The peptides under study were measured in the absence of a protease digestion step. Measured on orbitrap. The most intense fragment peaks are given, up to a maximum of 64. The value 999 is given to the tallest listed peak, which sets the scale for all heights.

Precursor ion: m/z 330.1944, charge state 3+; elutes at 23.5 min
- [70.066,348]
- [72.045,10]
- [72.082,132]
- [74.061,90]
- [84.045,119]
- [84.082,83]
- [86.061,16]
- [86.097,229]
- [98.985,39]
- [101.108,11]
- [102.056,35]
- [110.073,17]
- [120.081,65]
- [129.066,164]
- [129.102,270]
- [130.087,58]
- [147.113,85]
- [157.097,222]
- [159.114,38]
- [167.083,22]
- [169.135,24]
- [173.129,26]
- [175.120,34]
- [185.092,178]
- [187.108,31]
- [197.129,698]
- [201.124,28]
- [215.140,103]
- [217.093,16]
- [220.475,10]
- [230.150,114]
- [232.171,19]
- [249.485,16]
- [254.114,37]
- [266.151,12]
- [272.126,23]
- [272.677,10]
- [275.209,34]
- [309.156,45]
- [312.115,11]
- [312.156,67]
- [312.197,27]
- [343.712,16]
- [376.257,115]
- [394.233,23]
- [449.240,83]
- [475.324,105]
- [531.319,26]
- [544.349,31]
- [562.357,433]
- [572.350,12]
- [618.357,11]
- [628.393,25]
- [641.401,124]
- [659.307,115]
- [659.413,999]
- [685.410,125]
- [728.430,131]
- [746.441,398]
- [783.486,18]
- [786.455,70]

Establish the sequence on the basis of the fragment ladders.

The neutral mass of the precursor (m/z 330.1944, 3+) is 987.561 Da.

y series, reading in from the C-terminus, initial value water plus a proton (19.018):
y1 147.113: +128.095 = K
y2 275.209: +128.096 = K
y3 376.257: +101.048 = T
y4 475.324: +99.067 = V
y5 562.357: +87.033 = S
y6 659.413: +97.056 = P
y7 746.441: +87.028 = S
Interval from the last y ion to the full peptide (MH+): 242.13 = a gap that fits E + L/I, or K + N (order open)

Combined: <gap 242.13>SPSVTKK. These steps give only the mass of each gap.

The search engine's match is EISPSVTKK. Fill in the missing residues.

Gap 242.13 -> EI (242.127)
Peptide mass: 987.560 Da (calculated).

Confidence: almost certain
Ion assignments: imm(P) 70.066, imm(V) 72.082, y1++ 74.061, imm(E-H2O) 84.045, imm(K-NH3) 84.082, imm(L/I) 86.097, imm(K) 101.108, a1 102.056, y1-H2O 129.102, y1-NH3 130.087, y1 147.113, int SP-CO 157.097, int SV-CO 159.114, int SP-H2O 167.083, int IS-CO 173.129, int SP 185.092, int SV 187.108, int IS 201.124, a2 215.140, y6+++ 220.475, int TK 230.150, y7+++ 249.485, int SPS-H2O 254.114, int SPS 272.126, y5-H2O++ 272.677, y2 275.209, b3-H2O 312.156, y3 376.257, y4 475.324, y5-H2O 544.349, y5 562.357, y6-H2O 641.401, y6 659.413, y7-H2O 728.430, y7 746.441